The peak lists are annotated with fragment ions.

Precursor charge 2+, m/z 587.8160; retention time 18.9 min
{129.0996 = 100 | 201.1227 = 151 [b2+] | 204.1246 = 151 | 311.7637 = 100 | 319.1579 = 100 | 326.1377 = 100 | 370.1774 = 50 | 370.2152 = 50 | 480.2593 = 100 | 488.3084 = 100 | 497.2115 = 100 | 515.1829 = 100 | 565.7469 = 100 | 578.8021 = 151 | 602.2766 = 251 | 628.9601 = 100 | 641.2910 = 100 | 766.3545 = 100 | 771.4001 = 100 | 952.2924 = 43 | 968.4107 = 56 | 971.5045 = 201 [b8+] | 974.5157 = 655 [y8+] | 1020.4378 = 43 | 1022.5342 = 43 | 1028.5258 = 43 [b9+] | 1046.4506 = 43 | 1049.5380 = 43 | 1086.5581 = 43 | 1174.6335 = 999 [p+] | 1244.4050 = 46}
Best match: LSPFKPWDGK
Confidence: strong
Modified residues: none; Calculated mass: 1173.6182 Da; Precursor error: -0.7 ppm; Intensity explained: 47%; Cleavages seen: 3 of 9; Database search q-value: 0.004; Order taken from the database: L1-S2, P3-D8

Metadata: The sample: organism: Schwanniomyces etchellsii; strain: CECT 11406; material: yeast cells. The digesting enzyme was trypsin. The peptides were measured on TripleTOF 6600+.